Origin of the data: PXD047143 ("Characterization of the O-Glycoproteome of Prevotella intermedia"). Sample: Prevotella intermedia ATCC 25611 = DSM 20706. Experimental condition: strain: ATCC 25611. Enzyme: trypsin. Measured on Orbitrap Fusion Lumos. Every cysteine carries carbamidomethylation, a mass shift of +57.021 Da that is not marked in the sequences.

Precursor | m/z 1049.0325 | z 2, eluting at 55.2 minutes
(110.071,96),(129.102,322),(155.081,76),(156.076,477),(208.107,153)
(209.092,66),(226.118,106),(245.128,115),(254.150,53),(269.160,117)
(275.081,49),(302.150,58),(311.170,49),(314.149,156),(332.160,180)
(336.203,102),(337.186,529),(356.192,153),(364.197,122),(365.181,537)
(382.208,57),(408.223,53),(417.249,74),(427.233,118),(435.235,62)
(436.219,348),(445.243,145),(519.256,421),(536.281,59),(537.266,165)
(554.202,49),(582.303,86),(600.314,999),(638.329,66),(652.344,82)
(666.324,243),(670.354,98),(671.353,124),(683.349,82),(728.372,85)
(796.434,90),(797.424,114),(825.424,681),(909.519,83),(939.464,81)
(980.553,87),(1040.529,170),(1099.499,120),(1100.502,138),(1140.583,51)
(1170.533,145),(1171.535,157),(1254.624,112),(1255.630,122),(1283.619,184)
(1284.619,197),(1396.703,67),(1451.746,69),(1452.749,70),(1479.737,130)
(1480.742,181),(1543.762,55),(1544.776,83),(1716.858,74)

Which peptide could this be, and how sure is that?
QPGVATFILACNPGAPFSLH, 99%

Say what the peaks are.
600.314 [y5]; 825.424 [y8]; 365.181 [b4-17]; 156.076 [y1]; 436.219 [b5-17]; 1284.619 [y12+i]; 1283.619 [y12]; 1480.742 [b15-18+i]; 332.160 [int(PFS)]; 537.266 [b6-17]; 1171.535 [y11+i]; 314.149 [int(PFS-18)]; 208.107 [b2-18]; 356.192 [y3]; 1170.533 [y11]; 445.243 [int(PFSL)]; 1100.502 [y10+i]; 1479.737 [b15-18]; 671.353 [y6]; 1255.630 [b12-18+i]; 364.197 [b4-18]; 1099.499 [y10]; 269.160 [y2]; 245.128 [int(PF)]; 797.424 [b8-17]; 1254.624 [b12-18]; 226.118 [b2]; 110.071 [Imm-H]; 796.434 [b8-18]; 980.553 [b10-18]; 582.303 [y5-18]; 728.372 [y7]; 909.519 [b9-18]; 1544.776 [y14+i]; 683.349 [b7-18]; 939.464 [y9]; 155.081 [int(PG)]; 1396.703 [y13]; 209.092 [b2-17]; 435.235 [b5-18]; 536.281 [b6-18]; 382.208 [b4]; 1543.762 [y14]; 254.150 [int(PGV)]; 1140.583 [b11-18]; 275.081 [int(CN)]

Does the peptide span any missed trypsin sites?
Missed sites: 0.